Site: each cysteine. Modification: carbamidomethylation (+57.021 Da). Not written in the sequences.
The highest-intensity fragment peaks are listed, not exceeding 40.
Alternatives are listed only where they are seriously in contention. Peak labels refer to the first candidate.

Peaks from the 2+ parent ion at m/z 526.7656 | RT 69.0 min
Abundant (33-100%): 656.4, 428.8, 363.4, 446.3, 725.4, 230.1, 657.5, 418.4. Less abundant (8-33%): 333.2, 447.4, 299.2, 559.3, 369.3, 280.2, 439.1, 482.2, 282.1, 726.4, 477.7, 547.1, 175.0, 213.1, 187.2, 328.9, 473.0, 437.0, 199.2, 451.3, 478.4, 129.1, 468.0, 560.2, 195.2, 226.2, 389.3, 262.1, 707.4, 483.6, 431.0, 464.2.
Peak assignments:
mz,ion
175.0,y1+
213.1,b2-NH3+
230.1,b2+
262.1,y2+
280.2,y5++
299.2,b3-H3PO4+
328.9,y6++
333.2,y3+
363.4,y7-H3PO4++
446.3,y4+
559.3,y5+
656.4,y6+
657.5,y6+ isotope
725.4,y7-H3PO4+
726.4,y7-H3PO4+ isotope
Putative IDs:
#1 TQS[+79.9663]PILASR - very strong, 99%
PTMs: phosphorylation on S3
Chemical formula: C41H74N13O17P
Share of listed intensity explained: 53%
Backbone bonds with an ion: 7 of 8
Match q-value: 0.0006
Source protein: Protein HOS4 (HOS4, P40480)
Residues: 688-696
Protein's organism: Saccharomyces cerevisiae
Precursor neutral mass: 1051.517 Da

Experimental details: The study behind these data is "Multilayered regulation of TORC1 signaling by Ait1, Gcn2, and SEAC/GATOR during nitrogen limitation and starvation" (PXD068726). Taxon: Saccharomyces cerevisiae. The proteins were cleaved with trypsin. The spectra were recorded on Orbitrap Fusion Lumos. The fragment scans are low resolution (about ±0.5 m/z).